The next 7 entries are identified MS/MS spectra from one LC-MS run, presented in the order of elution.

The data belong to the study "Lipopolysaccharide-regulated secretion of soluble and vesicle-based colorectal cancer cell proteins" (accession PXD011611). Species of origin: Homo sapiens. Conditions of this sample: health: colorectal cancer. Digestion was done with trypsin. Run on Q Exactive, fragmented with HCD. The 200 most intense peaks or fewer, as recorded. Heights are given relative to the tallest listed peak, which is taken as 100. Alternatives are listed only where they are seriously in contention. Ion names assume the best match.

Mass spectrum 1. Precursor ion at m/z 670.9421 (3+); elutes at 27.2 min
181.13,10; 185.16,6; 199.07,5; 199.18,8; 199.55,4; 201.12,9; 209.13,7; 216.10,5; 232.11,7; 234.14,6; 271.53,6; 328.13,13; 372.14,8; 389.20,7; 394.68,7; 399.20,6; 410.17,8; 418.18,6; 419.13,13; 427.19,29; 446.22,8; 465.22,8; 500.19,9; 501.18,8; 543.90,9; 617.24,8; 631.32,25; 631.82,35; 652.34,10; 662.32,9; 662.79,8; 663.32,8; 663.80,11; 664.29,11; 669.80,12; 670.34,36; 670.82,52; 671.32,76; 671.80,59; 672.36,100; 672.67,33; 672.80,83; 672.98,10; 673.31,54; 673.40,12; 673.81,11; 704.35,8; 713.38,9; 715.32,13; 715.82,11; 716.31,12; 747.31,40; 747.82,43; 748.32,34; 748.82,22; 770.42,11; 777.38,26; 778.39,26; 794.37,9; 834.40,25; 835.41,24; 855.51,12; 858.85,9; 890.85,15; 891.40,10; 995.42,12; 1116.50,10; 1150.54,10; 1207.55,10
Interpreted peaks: 234.14 [y(2)+], 389.20 [y(7)++], 419.13 [b(4)+], 500.19 [b(5)-H2O+], 501.18 [b(5)-NH3+], 662.32 [y(6)-H2O+], 663.32 [y(6)-H2O+ isotope], 713.38 [y(7)-CH4SO+], 747.31 [y(13)++], 747.82 [y(13)++ isotope], 748.32 [y(13)++ 2nd isotope], 748.82 [y(13)++ 3rd isotope], 777.38 [y(7)+], 778.39 [y(7)+ isotope], 834.40 [y(8)+], 835.41 [y(8)+ isotope]
Candidates:
- SGNC(+57.02)VPC(+57.02)NQC(+57.02)GPGM(+15.99)ELSK (highly likely, 90%)
Elemental formula: C77H127N25O30S4

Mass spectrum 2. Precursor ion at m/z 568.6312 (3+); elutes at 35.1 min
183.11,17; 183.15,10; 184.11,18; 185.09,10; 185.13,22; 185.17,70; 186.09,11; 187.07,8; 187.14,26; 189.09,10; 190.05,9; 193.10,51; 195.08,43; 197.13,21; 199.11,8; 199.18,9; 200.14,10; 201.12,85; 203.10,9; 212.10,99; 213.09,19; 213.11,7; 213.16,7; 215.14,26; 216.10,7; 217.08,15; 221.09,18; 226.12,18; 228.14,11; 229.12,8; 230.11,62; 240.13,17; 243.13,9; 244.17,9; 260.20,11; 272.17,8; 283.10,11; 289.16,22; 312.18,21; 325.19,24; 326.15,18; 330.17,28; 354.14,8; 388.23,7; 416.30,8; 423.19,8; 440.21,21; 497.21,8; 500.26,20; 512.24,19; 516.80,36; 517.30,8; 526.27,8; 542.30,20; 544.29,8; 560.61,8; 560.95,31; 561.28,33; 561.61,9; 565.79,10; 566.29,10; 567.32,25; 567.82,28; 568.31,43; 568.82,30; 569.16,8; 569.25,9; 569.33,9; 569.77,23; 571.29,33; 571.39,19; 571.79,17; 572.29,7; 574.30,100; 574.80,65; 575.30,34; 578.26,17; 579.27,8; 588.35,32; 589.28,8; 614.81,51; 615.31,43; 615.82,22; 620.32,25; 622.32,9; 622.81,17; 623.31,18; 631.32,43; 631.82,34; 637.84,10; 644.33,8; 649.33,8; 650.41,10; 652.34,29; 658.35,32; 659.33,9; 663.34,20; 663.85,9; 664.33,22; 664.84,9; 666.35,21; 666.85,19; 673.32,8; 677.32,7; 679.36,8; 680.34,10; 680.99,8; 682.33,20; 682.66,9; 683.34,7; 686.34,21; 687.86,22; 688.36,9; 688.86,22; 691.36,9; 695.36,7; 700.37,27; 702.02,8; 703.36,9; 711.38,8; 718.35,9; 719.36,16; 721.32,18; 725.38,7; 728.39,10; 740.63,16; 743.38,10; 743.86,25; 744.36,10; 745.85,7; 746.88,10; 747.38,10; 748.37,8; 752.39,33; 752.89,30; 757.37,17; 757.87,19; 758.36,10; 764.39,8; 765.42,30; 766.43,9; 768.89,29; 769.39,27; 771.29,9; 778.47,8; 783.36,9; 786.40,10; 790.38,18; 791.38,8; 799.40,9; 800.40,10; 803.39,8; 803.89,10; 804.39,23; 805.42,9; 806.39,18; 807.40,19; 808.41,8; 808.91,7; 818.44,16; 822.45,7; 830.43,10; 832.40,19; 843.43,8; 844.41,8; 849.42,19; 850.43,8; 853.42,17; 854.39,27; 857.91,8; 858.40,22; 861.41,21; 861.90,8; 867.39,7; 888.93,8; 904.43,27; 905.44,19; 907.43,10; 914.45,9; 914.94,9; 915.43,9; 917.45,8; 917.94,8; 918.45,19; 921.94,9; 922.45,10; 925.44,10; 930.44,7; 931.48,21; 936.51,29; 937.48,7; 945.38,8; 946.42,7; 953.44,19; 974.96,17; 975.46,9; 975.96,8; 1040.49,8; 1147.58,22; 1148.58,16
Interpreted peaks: 183.11 [b(2)-H2O+], 200.14 [y(3)-NH3++], 201.12 [b(2)+], 325.19 [int(LNP)], 326.15 [int(NPN)], 330.17 [b(3)+], 416.30 [y(3)+], 542.30 [y(10)-CH4SO++], 565.79 [y(10)-NH3++], 566.29 [y(10)-NH3++ isotope], 574.30 [y(10)++], 574.80 [y(10)++ isotope], 575.30 [y(10)++ 2nd isotope], 622.32 [y(11)-H2O++], 622.81 [y(11)-NH3++], 623.31 [y(11)-NH3++ isotope], 631.32 [y(11)++], 631.82 [y(11)++ isotope], 679.36 [y(12)-NH3++], 687.86 [y(12)++], 688.36 [y(12)++ isotope], 743.38 [y(13)-H2O++], 743.86 [y(13)-NH3++], 744.36 [y(13)-NH3++ isotope], 752.39 [y(13)++], 752.89 [y(13)++ isotope], 800.40 [y(14)-NH3++], 805.42 [y(7)-NH3+], 822.45 [y(7)+], 936.51 [y(8)+], 1147.58 [y(10)+]
Candidates:
- SLELNPNNSTAM(+15.99)LRK (highly likely, 90%)
Elemental formula: C70H122N22O25S

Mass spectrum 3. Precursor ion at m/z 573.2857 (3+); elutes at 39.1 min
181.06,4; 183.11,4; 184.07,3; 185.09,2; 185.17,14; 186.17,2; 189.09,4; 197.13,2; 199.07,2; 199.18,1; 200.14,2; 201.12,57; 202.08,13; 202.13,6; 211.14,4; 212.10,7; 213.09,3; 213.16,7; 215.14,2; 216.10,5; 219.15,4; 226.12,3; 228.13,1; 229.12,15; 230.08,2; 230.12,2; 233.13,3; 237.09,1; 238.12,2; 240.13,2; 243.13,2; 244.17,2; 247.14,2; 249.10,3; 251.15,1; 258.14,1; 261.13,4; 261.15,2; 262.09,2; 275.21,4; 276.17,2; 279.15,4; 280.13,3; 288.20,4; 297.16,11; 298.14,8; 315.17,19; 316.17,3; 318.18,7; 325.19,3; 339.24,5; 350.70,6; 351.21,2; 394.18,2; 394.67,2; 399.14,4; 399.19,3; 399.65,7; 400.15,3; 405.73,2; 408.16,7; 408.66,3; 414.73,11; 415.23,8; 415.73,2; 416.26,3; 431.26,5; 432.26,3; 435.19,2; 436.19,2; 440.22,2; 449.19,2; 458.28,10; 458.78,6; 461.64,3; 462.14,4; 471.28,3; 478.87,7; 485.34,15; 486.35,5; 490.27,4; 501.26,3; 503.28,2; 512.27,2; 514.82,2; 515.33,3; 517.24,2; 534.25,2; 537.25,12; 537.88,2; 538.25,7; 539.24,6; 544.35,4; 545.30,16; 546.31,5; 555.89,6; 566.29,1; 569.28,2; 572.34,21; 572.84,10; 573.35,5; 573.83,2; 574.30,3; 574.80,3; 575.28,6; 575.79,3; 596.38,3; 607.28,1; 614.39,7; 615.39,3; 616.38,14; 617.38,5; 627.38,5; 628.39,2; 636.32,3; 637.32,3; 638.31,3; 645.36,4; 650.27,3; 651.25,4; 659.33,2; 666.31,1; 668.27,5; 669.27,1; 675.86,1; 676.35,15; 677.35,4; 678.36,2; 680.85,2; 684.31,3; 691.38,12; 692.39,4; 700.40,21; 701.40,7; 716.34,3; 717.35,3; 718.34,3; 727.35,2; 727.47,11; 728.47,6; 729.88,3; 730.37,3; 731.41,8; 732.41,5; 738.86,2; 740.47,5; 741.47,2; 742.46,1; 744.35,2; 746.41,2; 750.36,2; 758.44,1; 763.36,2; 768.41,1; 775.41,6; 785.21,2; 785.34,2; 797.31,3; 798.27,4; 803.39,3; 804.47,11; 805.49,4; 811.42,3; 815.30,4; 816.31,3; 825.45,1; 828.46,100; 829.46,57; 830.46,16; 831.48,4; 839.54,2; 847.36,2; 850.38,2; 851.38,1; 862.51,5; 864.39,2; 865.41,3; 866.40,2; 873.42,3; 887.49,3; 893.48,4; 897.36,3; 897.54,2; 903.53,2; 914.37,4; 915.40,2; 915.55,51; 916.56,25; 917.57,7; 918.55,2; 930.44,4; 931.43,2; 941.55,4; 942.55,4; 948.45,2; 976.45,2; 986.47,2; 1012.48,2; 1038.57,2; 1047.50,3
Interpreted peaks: 249.10 [b(2)-NH3+], 261.15 [y(2)+], 318.18 [y(3)+], 399.65 [b(7)-NH3++], 400.15 [b(7)-NH3++ isotope], 408.16 [b(7)++], 408.66 [b(7)++ isotope], 431.26 [y(4)+], 449.19 [b(4)-H2O+], 544.35 [y(5)+], 627.38 [y(6)-CH4SO+], 628.39 [y(6)-CH4SO+ isotope], 650.27 [b(6)-H2O+], 651.25 [b(6)-NH3+], 668.27 [b(6)+], 691.38 [y(6)+], 692.39 [y(6)+ isotope], 718.34 [y(13)-NH3++], 740.47 [y(7)-CH4SO+], 741.47 [y(7)-CH4SO+ isotope], 797.31 [b(7)-H2O+], 798.27 [b(7)-NH3+], 804.47 [y(7)+], 815.30 [b(7)+], 839.54 [y(8)-CH4SO+], 850.38 [b(8)-CH4SO+], 897.36 [b(8)-NH3+], 903.53 [y(8)+], 914.37 [b(8)+]
Candidates:
- QHSNSNM(+15.99)VIM(+15.99)LIGNK (highly likely, 90%)
Elemental formula: C70H120N22O24S2

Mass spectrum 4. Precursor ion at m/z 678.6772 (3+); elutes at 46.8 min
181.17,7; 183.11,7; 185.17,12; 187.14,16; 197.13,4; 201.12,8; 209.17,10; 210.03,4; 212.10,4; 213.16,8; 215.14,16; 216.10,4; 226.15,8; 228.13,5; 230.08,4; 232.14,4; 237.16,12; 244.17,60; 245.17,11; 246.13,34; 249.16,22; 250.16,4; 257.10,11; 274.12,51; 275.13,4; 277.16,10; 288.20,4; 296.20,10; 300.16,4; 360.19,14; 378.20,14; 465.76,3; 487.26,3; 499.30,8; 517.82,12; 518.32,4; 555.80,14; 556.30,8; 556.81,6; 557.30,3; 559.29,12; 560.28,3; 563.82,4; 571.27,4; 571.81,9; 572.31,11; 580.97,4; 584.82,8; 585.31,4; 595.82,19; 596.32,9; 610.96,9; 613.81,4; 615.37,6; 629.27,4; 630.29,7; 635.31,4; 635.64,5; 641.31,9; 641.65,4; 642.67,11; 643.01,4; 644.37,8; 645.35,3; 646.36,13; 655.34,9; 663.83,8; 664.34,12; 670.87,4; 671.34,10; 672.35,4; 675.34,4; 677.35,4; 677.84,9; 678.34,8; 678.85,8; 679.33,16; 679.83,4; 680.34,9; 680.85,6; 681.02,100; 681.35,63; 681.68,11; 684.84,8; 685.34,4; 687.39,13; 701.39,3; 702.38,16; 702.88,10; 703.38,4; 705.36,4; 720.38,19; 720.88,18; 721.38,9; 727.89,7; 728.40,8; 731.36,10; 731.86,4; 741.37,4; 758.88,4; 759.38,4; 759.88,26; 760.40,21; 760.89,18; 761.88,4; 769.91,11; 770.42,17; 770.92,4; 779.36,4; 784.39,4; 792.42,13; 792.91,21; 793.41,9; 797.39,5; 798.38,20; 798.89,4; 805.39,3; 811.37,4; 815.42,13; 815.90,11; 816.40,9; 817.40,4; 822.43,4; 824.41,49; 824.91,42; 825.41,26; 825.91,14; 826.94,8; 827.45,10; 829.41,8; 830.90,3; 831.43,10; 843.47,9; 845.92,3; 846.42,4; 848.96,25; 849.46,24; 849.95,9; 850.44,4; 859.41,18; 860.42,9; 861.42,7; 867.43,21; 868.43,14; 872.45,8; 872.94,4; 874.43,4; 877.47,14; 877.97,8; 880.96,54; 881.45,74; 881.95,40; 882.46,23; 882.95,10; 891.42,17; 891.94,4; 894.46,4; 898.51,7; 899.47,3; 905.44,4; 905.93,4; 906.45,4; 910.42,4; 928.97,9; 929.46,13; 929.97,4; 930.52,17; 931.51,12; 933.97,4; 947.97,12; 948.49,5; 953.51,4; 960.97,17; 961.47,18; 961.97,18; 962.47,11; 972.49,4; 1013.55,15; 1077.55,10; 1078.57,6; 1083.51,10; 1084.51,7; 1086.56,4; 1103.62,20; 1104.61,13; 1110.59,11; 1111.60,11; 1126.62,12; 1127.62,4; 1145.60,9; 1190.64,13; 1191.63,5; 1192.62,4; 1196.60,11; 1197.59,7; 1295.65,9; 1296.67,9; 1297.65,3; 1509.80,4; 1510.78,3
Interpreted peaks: 232.14 [y(2)+], 246.13 [a(2)+], 274.12 [b(2)+], 275.13 [b(2)+ isotope], 465.76 [y(9)++], 559.29 [y(5)+], 563.82 [y(11)-CH4SO++], 595.82 [y(11)++], 645.35 [y(12)++], 687.39 [y(6)+], 702.38 [y(13)++], 702.88 [y(13)++ isotope], 703.38 [y(13)++ 2nd isotope], 727.89 [y(14)-CH4SO++], 728.40 [y(14)-CH4SO++ isotope], 759.88 [y(14)++], 815.42 [y(15)-H2O++], 815.90 [y(15)-NH3++], 816.40 [y(15)-NH3++ isotope], 824.41 [y(15)++], 824.91 [y(15)++ isotope], 825.41 [y(15)++ 2nd isotope], 825.91 [y(15)++ 3rd isotope], 843.47 [y(8)+], 848.96 [y(16)-CH4SO++], 849.46 [y(16)-CH4SO++ isotope], 872.45 [y(16)-NH3++], 872.94 [y(16)-NH3++ isotope], 880.96 [y(16)++], 881.45 [y(16)++ isotope], 881.95 [y(16)++ 2nd isotope], 882.46 [y(16)++ 3rd isotope], 928.97 [y(17)-CH4SO++], 930.52 [y(9)+], 960.97 [y(17)++], 961.47 [y(17)++ isotope], 961.97 [y(17)++ 2nd isotope], 962.47 [y(17)++ 3rd isotope], 1013.55 [y(10)-CH4SO+], 1077.55 [y(10)+], 1190.64 [y(11)+]
Candidates:
- IC(+57.02)LEDNVLM(+15.99)SGVKNNVGR (almost certain, 99%)
Elemental formula: C83H144N26O29S2

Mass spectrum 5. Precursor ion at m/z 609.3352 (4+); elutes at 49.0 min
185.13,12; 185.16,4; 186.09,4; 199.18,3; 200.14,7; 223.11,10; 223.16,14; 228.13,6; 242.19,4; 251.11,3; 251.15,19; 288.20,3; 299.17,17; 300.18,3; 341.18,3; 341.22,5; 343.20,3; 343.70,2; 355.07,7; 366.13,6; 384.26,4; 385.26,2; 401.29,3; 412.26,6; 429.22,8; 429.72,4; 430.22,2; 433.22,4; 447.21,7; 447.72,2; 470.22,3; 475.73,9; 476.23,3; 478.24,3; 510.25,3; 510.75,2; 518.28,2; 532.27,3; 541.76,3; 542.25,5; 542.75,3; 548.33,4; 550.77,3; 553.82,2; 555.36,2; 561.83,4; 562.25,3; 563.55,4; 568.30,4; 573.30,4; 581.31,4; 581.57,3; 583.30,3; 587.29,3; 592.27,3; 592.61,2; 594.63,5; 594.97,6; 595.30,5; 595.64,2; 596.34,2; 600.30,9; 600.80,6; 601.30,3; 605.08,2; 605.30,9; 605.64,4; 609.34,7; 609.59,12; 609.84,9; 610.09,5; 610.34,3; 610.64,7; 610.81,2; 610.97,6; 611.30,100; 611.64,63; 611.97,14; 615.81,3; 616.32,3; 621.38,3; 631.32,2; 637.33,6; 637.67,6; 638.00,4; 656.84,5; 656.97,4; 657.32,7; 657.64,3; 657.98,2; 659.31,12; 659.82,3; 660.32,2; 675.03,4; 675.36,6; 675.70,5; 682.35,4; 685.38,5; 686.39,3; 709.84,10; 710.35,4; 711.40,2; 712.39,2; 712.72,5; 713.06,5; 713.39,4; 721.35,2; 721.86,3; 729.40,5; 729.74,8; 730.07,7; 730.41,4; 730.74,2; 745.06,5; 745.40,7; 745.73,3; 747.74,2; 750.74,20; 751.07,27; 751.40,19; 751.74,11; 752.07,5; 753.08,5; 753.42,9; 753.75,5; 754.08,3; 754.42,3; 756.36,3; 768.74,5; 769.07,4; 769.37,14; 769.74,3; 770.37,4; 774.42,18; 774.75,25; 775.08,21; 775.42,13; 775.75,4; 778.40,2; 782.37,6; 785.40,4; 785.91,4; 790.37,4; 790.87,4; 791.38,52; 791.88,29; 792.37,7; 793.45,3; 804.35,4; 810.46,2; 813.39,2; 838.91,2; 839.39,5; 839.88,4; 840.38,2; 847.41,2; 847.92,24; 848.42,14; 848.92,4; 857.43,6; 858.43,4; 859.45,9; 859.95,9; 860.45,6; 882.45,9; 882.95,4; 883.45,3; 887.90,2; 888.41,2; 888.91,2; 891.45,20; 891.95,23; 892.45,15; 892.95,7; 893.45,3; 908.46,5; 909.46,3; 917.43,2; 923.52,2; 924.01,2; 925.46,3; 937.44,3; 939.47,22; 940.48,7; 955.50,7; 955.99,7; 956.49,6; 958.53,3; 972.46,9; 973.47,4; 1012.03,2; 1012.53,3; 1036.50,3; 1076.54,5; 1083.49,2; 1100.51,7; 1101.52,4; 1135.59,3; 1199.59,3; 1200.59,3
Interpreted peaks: 185.13 [b(2)+], 288.20 [y(2)+], 299.17 [b(3)+], 300.18 [b(3)+ isotope], 341.18 [int(KPD)], 341.22 [int(NLL)], 343.20 [y(5)++], 343.70 [y(5)++ isotope], 384.26 [y(3)-NH3+], 401.29 [y(3)+], 412.26 [b(4)+], 429.22 [y(7)++], 429.72 [y(7)++ isotope], 430.22 [y(7)++ 2nd isotope], 541.76 [y(9)-H2O++], 542.25 [y(9)-NH3++], 542.75 [y(9)-NH3++ isotope], 548.33 [y(4)+], 550.77 [y(9)++], 561.83 [b(10)++], 568.30 [y(10)-CH4SO++], 594.63 [y(15)+++], 594.97 [y(15)+++ isotope], 595.30 [y(15)+++ 2nd isotope], 595.64 [y(15)+++ 3rd isotope], 600.30 [y(10)++], 600.80 [y(10)++ isotope], 601.30 [y(10)++ 2nd isotope], 605.08 [precursor-NH3++++], 609.34 [precursor++++], 609.59 [precursor++++ isotope], 609.84 [precursor++++ 2nd isotope], 610.09 [precursor++++ 3rd isotope], 621.38 [y(5)-CH4SO+], 637.33 [y(16)+++], 637.67 [y(16)+++ isotope], 638.00 [y(16)+++ 2nd isotope], 656.84 [y(11)++], 675.03 [y(17)+++], 675.36 [y(17)+++ isotope], 675.70 [y(17)+++ 2nd isotope], 685.38 [y(5)+], 686.39 [y(5)+ isotope], 712.72 [y(18)+++], 713.06 [y(18)+++ isotope], 713.39 [y(18)+++ 2nd isotope], 721.35 [y(12)++], 750.74 [y(19)+++], 751.07 [y(19)+++ isotope], 751.40 [y(19)+++ 2nd isotope], 751.74 [y(19)+++ 3rd isotope], 774.42 [y(20)+++], 774.75 [y(20)+++ isotope], 775.08 [y(20)+++ 2nd isotope], 775.42 [y(20)+++ 3rd isotope], 785.40 [y(13)++], 785.91 [y(13)++ isotope], 857.43 [y(7)+], 858.43 [y(7)+ isotope], 859.45 [y(15)-CH4SO++], 859.95 [y(15)-CH4SO++ isotope], 860.45 [y(15)-CH4SO++ 2nd isotope], 882.45 [y(15)-H2O++], 882.95 [y(15)-H2O++ isotope], 883.45 [y(15)-H2O++ 2nd isotope], 891.45 [y(15)++], 891.95 [y(15)++ isotope], 892.45 [y(15)++ 2nd isotope], 892.95 [y(15)++ 3rd isotope], 908.46 [y(8)-CH4SO+], 909.46 [y(8)-CH4SO+ isotope], 955.50 [y(16)++], 955.99 [y(16)++ isotope], 956.49 [y(16)++ 2nd isotope], 972.46 [y(8)+], 973.47 [y(8)+ isotope], 1012.03 [y(17)++], 1012.53 [y(17)++ isotope], 1083.49 [y(9)-NH3+], 1100.51 [y(9)+], 1101.52 [y(9)+ isotope], 1135.59 [y(10)-CH4SO+], 1199.59 [y(10)+], 1200.59 [y(10)+ isotope]
Candidates:
- IANLLKPDKEIVQDGDHM(+15.99)IIR (almost certain, 99%)
Elemental formula: C106H180N30O33S

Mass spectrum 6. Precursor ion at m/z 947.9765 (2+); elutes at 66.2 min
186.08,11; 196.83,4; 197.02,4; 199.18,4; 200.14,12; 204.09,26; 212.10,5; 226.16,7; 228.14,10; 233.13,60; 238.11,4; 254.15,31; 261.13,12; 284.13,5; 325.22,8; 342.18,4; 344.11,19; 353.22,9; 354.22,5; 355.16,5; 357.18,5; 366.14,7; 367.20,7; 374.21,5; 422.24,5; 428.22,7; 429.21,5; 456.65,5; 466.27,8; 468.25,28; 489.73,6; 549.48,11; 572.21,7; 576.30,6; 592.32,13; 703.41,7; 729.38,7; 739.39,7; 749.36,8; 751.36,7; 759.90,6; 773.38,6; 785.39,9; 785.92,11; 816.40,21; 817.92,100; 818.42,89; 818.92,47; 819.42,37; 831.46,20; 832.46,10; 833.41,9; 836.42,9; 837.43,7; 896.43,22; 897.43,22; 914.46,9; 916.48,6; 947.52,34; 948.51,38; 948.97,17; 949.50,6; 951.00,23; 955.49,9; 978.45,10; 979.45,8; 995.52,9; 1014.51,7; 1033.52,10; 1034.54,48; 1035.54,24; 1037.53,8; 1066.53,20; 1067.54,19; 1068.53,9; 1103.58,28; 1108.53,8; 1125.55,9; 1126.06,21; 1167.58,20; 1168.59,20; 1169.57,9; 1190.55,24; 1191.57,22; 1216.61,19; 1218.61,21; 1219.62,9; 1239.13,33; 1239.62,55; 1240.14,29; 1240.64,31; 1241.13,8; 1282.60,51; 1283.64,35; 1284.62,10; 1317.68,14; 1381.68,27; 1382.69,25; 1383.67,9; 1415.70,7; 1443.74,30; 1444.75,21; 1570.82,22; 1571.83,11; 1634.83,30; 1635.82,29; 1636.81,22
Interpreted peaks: 233.13 [a(2)+], 254.15 [int(PGV)], 261.13 [b(2)+], 353.22 [int(PGVV)], 354.22 [int(PGVV) isotope], 468.25 [int(PGVVD)], 749.36 [y(6)+], 785.92 [y(15)-CH4SO++], 817.92 [y(15)++], 818.42 [y(15)++ isotope], 818.92 [y(15)++ 2nd isotope], 819.42 [y(15)++ 3rd isotope], 896.43 [y(7)+], 897.43 [y(7)+ isotope], 1066.53 [y(9)+], 1103.58 [y(10)-CH4SO+], 1167.58 [y(10)+], 1168.59 [y(10)+ isotope], 1218.61 [y(11)-CH4SO+], 1219.62 [y(11)-CH4SO+ isotope], 1282.60 [y(11)+], 1317.68 [y(12)-CH4SO+], 1381.68 [y(12)+], 1382.69 [y(12)+ isotope], 1570.82 [y(15)-CH4SO+], 1571.83 [y(15)-CH4SO+ isotope], 1634.83 [y(15)+]
Candidates:
- M(+15.99)IPGVVDTGLFINM(+15.99)AER (highly likely, 90%)
Elemental formula: C82H135N21O26S2

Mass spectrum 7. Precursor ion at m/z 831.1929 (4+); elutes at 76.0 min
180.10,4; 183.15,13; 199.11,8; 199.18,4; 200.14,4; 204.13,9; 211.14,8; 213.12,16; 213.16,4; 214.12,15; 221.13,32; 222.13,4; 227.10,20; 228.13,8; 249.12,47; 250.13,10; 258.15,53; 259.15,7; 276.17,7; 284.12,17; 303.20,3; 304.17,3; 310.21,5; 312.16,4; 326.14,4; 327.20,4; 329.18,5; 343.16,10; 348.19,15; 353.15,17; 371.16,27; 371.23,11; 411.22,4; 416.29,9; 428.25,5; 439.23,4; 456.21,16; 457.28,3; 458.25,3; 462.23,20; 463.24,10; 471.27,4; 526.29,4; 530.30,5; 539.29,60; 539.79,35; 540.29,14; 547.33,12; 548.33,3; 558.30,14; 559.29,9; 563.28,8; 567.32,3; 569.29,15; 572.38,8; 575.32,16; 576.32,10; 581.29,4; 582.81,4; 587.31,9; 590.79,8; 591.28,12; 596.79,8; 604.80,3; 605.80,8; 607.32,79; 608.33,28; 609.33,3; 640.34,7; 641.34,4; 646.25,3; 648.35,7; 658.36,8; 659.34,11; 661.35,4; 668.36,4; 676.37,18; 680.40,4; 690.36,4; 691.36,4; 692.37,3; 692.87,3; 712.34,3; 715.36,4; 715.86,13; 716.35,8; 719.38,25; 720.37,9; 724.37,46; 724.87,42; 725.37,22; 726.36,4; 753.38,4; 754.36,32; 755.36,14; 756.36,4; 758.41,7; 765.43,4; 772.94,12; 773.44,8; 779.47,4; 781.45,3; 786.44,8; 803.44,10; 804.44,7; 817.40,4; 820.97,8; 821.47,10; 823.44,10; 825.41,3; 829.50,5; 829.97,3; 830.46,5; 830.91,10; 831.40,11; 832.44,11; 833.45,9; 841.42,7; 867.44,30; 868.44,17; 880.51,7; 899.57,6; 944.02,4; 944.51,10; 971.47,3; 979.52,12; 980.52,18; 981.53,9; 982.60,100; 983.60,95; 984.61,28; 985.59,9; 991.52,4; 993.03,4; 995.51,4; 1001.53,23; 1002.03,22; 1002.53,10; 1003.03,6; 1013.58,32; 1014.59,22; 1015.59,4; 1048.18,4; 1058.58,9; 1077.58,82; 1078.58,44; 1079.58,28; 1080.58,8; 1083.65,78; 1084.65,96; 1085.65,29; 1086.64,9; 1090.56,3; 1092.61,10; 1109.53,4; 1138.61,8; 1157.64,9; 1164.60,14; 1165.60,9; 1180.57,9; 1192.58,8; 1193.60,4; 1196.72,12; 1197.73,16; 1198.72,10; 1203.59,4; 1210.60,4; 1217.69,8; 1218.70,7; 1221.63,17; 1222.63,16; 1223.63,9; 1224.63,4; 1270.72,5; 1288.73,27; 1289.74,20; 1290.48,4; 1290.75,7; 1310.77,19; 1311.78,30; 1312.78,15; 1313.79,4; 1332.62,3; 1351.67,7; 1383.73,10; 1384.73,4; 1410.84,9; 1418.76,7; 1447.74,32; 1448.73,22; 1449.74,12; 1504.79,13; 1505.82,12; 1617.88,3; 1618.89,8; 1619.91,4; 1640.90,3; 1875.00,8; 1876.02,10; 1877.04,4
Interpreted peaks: 258.15 [b(3)+], 259.15 [b(3)+ isotope], 276.17 [y(2)+], 284.12 [int(PEG)], 304.17 [y(5)++], 310.21 [int(PVL)], 371.16 [int(PEGS)], 371.23 [b(4)+], 439.23 [y(3)+], 471.27 [int(PILM(+15.99))], 539.29 [y(9)++], 539.79 [y(9)++ isotope], 540.29 [y(9)++ 2nd isotope], 569.29 [b(6)-H2O+], 581.29 [int(PEGSPI)], 582.81 [y(10)++], 587.31 [b(6)+], 591.28 [int(PSTAYA)], 607.32 [y(5)+], 608.33 [y(5)+ isotope], 609.33 [y(5)+ 2nd isotope], 690.36 [y(6)-CH4SO+], 692.37 [y(13)-CH4SO++], 692.87 [y(13)-CH4SO++ isotope], 715.36 [y(13)-H2O++], 715.86 [y(13)-NH3++], 724.37 [y(13)++], 724.87 [y(13)++ isotope], 725.37 [y(13)++ 2nd isotope], 754.36 [y(6)+], 755.36 [y(6)+ isotope], 756.36 [y(6)+ 2nd isotope], 765.43 [b(8)-H2O+], 803.44 [y(7)-CH4SO+], 804.44 [y(7)-CH4SO+ isotope], 820.97 [b(16)++], 821.47 [b(16)++ isotope], 841.42 [y(15)++], 867.44 [y(7)+], 868.44 [y(7)+ isotope], 980.52 [y(8)+], 981.53 [y(8)+ isotope], 1013.58 [y(9)-CH4SO+], 1014.59 [y(9)-CH4SO+ isotope], 1015.59 [y(9)-CH4SO+ 2nd isotope], 1077.58 [y(9)+], 1078.58 [y(9)+ isotope], 1079.58 [y(9)+ 2nd isotope], 1157.64 [y(11)-CH4SO+], 1164.60 [y(10)+], 1165.60 [y(10)+ isotope], 1221.63 [y(11)+], 1222.63 [y(11)+ isotope], 1383.73 [y(13)-CH4SO+], 1384.73 [y(13)-CH4SO+ isotope], 1447.74 [y(13)+], 1448.73 [y(13)+ isotope], 1449.74 [y(13)+ 2nd isotope], 1617.88 [y(30)++]
Candidates:
- SAVLSEPVLFLKPSTAYAPEGSPILM(+15.99)PAYTR (highly likely, 90%)
Elemental formula: C153H241N35O45S